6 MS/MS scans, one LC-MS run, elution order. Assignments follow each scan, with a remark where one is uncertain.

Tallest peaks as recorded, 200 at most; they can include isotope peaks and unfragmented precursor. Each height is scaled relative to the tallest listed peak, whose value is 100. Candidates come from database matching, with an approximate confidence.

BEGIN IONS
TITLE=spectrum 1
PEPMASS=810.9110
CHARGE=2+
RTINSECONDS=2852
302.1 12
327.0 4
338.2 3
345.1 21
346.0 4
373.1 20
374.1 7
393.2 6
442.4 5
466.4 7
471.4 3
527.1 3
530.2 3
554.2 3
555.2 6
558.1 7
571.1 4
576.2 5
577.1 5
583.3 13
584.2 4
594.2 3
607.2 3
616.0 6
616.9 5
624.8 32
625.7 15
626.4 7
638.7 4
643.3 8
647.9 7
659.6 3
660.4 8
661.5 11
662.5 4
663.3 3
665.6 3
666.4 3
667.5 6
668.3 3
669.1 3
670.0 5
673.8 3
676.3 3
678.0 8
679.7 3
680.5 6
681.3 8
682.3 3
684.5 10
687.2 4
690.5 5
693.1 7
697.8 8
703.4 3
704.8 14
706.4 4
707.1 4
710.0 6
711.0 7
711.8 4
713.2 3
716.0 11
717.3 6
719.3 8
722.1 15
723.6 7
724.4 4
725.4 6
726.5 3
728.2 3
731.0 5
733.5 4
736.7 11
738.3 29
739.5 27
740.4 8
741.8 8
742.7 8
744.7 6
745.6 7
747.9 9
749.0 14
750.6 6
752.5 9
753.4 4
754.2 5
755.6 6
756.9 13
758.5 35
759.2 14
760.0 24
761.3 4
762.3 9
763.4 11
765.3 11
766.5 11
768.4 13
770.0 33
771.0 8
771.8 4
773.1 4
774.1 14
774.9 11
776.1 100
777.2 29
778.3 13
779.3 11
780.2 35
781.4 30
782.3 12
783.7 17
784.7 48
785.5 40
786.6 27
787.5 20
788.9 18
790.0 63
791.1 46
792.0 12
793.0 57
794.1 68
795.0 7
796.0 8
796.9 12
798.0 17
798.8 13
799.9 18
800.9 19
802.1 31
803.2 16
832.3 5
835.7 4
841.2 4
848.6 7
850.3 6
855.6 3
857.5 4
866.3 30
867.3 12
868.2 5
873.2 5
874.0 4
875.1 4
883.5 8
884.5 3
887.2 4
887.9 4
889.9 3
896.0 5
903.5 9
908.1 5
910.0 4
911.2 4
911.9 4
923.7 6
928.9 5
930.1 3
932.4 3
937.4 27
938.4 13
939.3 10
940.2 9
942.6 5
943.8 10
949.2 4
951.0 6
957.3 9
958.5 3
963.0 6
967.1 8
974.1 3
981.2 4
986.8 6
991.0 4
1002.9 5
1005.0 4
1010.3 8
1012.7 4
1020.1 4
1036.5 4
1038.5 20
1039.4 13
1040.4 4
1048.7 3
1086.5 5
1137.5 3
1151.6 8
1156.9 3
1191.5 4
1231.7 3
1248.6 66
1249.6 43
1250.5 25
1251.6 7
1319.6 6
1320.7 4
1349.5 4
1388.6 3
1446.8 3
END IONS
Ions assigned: y11 = 1248.6 | y11+i = 1249.6 | y11^2 = 624.8 | precursor-H2O^2 = 802.1 | y7 = 866.3 | y6 = 738.3 | y8 = 937.4 | a4 = 345.1 | y9 = 1038.5 | b4 = 373.1 | y9+i = 1039.4 | b6 = 583.3 | y8+i = 938.4 | y7+i = 867.3 | b3 = 302.1 | y5 = 681.3 | b9 = 883.5 | y10 = 1151.6 | b4+i = 374.1 | y12 = 1319.6 | b6+i = 584.2 | y12+i = 1320.7 | y5+i = 682.3 | b9+i = 884.5 | y2 = 338.2 | y4 = 594.2 | b7-H2O = 666.4 | b12-H2O = 1137.5
Best hit: PGFAPLTAQGSQQYR, probability 0.99
Precursor neutral mass: 1619.807 Da
Peptide ends: one end was not made by the enzyme

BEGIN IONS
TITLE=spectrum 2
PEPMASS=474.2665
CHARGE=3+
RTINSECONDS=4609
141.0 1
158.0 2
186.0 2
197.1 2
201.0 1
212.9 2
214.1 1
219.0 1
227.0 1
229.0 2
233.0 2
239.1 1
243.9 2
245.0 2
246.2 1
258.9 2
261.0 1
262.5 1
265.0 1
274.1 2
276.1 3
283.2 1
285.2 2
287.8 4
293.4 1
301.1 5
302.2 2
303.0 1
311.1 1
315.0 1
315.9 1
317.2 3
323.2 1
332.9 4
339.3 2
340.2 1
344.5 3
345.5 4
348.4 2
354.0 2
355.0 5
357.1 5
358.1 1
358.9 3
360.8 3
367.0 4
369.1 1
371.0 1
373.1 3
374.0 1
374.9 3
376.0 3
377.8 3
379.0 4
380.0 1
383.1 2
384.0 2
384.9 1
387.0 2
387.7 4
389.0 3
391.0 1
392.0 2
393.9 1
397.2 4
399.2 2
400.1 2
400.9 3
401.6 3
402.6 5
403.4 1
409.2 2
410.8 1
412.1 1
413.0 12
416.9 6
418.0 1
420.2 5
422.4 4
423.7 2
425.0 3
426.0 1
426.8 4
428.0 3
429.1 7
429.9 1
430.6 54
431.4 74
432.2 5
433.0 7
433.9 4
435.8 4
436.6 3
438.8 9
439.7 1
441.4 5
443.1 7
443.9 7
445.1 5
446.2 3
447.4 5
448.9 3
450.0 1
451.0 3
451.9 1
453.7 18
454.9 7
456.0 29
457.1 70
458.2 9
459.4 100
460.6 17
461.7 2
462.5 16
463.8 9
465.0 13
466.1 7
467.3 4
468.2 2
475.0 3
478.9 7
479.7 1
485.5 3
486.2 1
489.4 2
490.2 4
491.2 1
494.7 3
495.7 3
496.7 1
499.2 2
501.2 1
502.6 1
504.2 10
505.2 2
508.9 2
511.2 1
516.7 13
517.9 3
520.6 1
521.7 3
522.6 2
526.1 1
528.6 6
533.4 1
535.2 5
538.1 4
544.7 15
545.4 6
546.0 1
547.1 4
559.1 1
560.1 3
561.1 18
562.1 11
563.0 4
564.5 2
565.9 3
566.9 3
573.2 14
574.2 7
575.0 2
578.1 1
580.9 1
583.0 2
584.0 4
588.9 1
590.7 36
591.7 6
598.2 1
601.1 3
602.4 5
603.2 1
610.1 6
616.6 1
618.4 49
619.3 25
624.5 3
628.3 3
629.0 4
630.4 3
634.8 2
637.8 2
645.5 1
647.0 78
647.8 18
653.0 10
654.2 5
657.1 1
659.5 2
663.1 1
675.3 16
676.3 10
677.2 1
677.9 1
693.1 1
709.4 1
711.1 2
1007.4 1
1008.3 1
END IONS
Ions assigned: b8^2 = 459.4 | y10^2 = 647.0 | y7^2 = 430.6 | b5 = 561.1 | y11^2 = 675.3 | y9^2 = 573.2 | y8^2 = 516.7 | y4 = 504.2 | y3 = 357.1 | b3 = 276.1 | y4+i = 505.2 | y3+i = 358.1
Best hit: AGFLD[Carbamidomethyl]LKDFLPK, probability 0.35 / [Carbamidomethyl]-AGFLDLKDFLPK, probability 0.15 / AGFLDLK[Carbamidomethyl]DFLPK, probability 0.10 / none of these, probability 0.40
The doubt is over which residue is modified.
Precursor neutral mass: 1419.778 Da

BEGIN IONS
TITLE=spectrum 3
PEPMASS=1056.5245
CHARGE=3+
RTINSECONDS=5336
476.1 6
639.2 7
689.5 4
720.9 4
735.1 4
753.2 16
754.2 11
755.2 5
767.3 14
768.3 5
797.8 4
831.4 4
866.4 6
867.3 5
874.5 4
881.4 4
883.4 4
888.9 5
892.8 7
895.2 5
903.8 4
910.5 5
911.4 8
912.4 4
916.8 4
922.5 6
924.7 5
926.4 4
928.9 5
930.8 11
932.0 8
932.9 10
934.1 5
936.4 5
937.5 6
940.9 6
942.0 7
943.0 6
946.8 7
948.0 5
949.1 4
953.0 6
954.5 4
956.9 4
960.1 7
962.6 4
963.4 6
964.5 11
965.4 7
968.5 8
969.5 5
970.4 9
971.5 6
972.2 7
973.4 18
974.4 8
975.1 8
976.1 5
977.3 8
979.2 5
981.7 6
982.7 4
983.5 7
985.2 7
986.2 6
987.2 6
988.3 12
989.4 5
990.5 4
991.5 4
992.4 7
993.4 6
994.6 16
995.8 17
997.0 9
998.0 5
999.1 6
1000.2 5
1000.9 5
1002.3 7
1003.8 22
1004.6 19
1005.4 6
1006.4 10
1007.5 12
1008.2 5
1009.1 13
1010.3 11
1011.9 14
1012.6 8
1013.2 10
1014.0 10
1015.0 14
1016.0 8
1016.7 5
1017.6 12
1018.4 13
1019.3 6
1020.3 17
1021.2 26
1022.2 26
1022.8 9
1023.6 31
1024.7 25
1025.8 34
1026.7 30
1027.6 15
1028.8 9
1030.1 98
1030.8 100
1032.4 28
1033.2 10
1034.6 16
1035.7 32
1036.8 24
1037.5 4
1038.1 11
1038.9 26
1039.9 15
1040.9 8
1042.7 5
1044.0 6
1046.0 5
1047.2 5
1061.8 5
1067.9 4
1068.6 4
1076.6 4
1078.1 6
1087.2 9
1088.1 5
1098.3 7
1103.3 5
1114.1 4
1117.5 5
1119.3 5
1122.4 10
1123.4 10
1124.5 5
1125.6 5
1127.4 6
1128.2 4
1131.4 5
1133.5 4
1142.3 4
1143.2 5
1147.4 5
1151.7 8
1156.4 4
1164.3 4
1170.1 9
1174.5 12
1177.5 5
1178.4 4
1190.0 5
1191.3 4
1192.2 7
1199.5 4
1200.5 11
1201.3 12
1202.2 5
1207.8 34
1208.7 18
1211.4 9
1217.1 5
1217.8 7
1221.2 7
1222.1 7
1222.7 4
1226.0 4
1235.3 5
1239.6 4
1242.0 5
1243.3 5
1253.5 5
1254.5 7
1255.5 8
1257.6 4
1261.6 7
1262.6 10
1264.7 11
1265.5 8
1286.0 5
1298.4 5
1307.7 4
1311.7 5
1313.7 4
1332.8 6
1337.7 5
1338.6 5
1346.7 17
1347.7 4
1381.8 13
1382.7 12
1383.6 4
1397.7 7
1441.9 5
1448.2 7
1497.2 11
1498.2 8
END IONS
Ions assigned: y21^2 = 1207.8 | b18^2 = 973.4 | y17^2 = 995.8 | y8 = 994.6 | b7 = 753.2 | y6 = 767.3 | b25^2 = 1381.8 | b23^2 = 1264.7 | b22^2 = 1200.5 | y9 = 1122.4 | y27^3 or b19^2 = 1022.8 | b20^2 = 1087.2 | y7 = 866.4 | y6+i = 768.3
Best hit: THTQDAVPLTLGQEFSGYVQQVQYAMVR via the M+1 peak, probability 0.60 / THTQ[Deamidated]DAVPLTLGQEFSGYVQQVQYAMVR, probability 0.10 / THTQDAVPLTLGQEFSGYVQ[Deamidated]QVQYAMVR, probability 0.05 / THTQDAVPLTLGQ[Deamidated]EFSGYVQQVQYAMVR, probability 0.05 / none of these, probability 0.20
Precursor neutral mass: 3166.552 Da (M+1 peak)

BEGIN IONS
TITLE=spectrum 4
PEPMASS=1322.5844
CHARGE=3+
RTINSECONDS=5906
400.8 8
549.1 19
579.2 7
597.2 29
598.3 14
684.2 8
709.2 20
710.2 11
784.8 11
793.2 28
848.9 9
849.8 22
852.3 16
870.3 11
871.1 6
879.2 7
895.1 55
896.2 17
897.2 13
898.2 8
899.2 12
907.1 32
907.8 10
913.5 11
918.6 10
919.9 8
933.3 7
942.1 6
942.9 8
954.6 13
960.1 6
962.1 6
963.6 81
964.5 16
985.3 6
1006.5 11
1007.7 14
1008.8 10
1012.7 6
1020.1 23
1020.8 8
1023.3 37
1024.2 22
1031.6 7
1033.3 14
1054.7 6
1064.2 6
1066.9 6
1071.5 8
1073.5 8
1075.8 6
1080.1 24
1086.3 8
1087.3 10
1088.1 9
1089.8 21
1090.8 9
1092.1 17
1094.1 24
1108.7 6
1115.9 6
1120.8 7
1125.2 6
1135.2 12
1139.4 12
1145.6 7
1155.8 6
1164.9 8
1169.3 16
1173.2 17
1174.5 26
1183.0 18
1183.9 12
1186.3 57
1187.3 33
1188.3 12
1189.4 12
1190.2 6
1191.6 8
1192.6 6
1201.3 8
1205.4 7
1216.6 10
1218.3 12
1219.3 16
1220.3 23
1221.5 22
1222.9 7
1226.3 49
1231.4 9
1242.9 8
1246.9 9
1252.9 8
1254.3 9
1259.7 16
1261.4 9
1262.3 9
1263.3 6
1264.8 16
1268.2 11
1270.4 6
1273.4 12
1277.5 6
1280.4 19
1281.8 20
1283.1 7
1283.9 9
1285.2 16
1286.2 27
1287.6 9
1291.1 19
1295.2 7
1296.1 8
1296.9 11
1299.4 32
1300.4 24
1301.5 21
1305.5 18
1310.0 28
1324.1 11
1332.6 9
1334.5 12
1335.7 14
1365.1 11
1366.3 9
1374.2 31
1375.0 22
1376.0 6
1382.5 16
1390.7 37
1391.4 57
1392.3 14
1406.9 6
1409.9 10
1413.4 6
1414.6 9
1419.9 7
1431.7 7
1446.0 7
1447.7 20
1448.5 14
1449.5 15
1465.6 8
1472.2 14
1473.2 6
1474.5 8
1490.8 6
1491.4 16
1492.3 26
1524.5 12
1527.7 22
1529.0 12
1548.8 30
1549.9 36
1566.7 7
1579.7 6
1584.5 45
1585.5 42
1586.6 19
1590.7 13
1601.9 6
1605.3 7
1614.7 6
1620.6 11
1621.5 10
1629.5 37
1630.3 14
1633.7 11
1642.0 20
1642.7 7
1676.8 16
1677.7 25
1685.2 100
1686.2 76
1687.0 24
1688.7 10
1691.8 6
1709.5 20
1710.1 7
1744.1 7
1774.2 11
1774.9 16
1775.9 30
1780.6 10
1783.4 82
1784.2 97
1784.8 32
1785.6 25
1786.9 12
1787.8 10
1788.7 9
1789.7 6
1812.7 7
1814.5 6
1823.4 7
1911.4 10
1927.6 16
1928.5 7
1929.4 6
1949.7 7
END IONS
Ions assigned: y29^2 = 1685.2 | y31^2 = 1783.4 | y17^2 = 963.6 | y10 = 1186.3 | y8 = 895.1 | y14 = 1584.5 | y14+i = 1585.5 | b25^2 = 1390.7 | b28^2 = 1629.5 | y9 = 1023.3 | y10+i = 1187.3 | y16^2 = 907.1 | y11 = 1299.4 | y24^2 = 1374.2 | y27^2 = 1548.8 | b6 = 597.2 | y11+i = 1300.4 | y18^2 = 1020.1 | y9+i = 1024.2 | y25^2 = 1447.7 | y7 = 709.2 | y28^2 = 1642.0 | y6 = 549.1 | y8+i = 896.2 | b17 = 1927.6 | b8-H2O = 852.3 | y10-NH3 = 1169.3 | b26^2 = 1472.2 | b6+i = 598.3 | b8 = 870.3 | y7+i = 710.2 | b16 = 1780.6 | y21^2 = 1231.4 | b21^2 = 1191.6 | b7 = 684.2 | b6-H2O = 579.2 | b17+i = 1928.5 | y16 = 1812.7 | b9 = 985.3
Best hit: ATEVPVSWDSFNN[Deamidated]GDC[Carbamidomethyl]FILDLGNNIYQWC[Carbamidomethyl]GSGSNK, probability 0.70 / ATEVPVSWDSFN[Deamidated]NGDC[Carbamidomethyl]FILDLGNNIYQWC[Carbamidomethyl]GSGSNK, probability 0.25
The doubt is over which residue is modified.
Precursor neutral mass: 3964.731 Da

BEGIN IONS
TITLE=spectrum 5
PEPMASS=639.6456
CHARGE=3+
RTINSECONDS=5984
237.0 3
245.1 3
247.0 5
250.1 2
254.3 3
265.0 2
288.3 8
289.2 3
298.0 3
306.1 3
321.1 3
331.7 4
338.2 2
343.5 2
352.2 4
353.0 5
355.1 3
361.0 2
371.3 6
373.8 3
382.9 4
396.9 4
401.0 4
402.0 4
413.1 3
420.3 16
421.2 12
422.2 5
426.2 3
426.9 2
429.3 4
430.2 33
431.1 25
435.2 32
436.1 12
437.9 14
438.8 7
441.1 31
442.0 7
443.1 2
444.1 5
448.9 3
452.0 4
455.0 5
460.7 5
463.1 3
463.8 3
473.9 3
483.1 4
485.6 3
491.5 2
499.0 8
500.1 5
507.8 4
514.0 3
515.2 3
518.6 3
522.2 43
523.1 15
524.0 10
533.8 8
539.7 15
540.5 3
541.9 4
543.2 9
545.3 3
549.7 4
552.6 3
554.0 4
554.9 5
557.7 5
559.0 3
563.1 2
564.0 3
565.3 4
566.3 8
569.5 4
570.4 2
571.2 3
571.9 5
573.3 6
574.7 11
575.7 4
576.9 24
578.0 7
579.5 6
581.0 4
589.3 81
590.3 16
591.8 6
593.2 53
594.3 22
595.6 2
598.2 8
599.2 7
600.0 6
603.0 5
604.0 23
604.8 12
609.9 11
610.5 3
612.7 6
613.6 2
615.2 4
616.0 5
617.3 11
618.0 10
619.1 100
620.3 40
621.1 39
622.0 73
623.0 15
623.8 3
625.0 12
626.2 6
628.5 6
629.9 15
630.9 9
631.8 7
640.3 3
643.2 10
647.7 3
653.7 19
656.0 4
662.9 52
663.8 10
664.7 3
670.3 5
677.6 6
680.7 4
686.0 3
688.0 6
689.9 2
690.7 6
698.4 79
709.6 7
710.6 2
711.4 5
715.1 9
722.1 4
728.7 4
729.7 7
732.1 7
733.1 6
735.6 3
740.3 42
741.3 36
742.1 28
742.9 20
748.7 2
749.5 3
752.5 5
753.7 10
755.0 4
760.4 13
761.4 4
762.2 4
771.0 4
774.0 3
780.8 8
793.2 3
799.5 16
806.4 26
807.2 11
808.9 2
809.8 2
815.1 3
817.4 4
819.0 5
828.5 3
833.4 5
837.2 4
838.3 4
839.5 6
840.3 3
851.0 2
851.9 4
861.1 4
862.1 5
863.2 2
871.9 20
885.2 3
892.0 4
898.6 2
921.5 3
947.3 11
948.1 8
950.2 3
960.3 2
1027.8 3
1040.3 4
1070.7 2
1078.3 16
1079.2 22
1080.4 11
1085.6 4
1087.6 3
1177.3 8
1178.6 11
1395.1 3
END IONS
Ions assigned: b10^2 = 589.3 | b12^2 = 698.4 | y5 = 593.2 | b11^2 = 662.9 | y4 = 522.2 | y6 = 740.3 | y3 = 435.2 | b14-H2O^2 = 806.4 | y5+i = 594.3 | b15^2 = 871.9 | b11-H2O^2 = 653.7 | y7^2 = 420.3 | b9 = 1078.3 | b9^2 = 539.7 | y4+i = 523.1 | y3+i = 436.1 | b8 = 947.3 | y9^2 = 543.2 | b6-H2O = 715.1 | y2 = 288.3 | b8+i = 948.1
Best hit: [Carbamidomethyl]-FGVEQDVDMVFASFIR, probability 0.10 / FGVEQDVD[Carbamidomethyl]MVFASFIR, probability 0.10 / FGVEQD[Carbamidomethyl]VDMVFASFIR, probability 0.10 / FGVEQDVDM[Carbamidomethyl]VFASFIR, probability 0.05 / none of these, probability 0.65
The doubt is over which residue is modified.
Precursor neutral mass: 1915.915 Da

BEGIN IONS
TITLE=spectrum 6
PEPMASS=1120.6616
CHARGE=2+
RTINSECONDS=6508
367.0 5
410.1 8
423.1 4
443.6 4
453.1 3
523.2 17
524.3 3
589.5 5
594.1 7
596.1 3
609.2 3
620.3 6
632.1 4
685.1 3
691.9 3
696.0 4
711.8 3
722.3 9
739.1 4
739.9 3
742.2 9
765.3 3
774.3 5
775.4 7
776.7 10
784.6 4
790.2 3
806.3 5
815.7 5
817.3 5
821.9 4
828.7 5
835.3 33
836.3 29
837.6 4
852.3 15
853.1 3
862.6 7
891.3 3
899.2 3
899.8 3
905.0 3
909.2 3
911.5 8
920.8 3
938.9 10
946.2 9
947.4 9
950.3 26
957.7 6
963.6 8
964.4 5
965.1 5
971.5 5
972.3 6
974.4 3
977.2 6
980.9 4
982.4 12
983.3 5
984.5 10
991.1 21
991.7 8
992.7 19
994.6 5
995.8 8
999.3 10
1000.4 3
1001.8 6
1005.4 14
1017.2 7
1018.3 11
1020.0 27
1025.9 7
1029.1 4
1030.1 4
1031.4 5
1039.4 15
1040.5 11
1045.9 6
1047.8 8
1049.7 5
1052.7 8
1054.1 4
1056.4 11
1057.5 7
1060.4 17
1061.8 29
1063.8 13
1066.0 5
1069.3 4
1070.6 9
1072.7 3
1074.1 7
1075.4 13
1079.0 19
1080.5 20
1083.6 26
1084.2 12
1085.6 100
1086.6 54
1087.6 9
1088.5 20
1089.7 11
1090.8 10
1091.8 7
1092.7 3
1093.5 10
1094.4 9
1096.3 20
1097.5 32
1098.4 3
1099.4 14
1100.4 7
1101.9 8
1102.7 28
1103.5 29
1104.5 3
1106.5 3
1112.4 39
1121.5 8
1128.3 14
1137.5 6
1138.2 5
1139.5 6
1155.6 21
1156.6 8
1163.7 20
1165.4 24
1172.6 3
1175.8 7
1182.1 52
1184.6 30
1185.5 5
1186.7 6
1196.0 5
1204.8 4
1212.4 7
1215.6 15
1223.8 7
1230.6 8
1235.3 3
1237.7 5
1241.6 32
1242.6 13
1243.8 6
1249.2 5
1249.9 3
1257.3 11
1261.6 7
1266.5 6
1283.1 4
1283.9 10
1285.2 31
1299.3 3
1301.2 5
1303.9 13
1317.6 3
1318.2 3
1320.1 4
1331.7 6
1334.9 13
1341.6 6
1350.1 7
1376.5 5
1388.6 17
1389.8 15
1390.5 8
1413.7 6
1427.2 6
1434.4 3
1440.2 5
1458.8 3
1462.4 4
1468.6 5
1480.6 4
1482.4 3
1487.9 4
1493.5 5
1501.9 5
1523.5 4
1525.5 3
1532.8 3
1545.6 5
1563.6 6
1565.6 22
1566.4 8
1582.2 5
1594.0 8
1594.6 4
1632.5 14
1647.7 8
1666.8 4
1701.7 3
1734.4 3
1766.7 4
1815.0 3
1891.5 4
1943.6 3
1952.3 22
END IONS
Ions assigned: y10 = 1085.6 | y10+i = 1086.6 | precursor-NH3^2 = 1112.4 | b7-NH3 = 835.3 | y12 = 1241.6 | y11 = 1184.6 | b10 = 1155.6 | y13 = 1388.6 | b4-NH3 = 523.2 | b9-NH3 = 1039.4 | b7 = 852.3 | y13+i = 1389.8 | y12+i = 1242.6 | b8-NH3 = 982.4 | b9-NH3+i = 1040.5 | b9 = 1056.4 | b8 = 999.3 | b6-NH3 = 722.3 | b3-NH3 = 410.1 | b10+i = 1156.6 | b9+i = 1057.5 | y5 = 620.3 | b10-H2O = 1137.5 | y11+i = 1185.5 | y14 = 1501.9 | b8-NH3+i = 983.3 | b14-NH3 = 1532.8 | b4-NH3+i = 524.3 | b7+i = 853.1 | b8+i = 1000.4
Best hit: [Carbamidomethyl]-QIQIAQLFGVPVVVALNVFK, probability 0.30 / none of these, probability 0.70
Precursor neutral mass: 2239.309 Da

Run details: Enzyme: trypsin. Precursor fragmentation: CID. MS2 resolution: low (0.5 m/z tolerance).